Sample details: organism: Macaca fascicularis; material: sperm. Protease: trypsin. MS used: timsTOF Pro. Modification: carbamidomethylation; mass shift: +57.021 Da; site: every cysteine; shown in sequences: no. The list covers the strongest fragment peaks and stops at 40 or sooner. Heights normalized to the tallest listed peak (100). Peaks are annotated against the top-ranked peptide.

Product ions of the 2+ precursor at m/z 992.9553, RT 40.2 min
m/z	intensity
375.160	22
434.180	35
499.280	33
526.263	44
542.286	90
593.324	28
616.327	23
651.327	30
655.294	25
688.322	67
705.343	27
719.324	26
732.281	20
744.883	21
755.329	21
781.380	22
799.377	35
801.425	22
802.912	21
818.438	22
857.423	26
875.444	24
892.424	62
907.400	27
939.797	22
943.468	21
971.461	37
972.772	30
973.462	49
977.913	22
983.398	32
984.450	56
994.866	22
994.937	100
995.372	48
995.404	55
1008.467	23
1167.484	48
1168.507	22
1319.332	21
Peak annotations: 892.424 [y8], 1167.484 [y10], 542.286 [b5], 705.343 [b6], 818.438 [b7], 688.322 [b6-NH3], 984.450 [prec-NH3²⁺]
Top hit: ADLAK[+43.0058]YICDNQDTISSK
Conf.: 0.35
Measured neutral mass: 1983.896 Da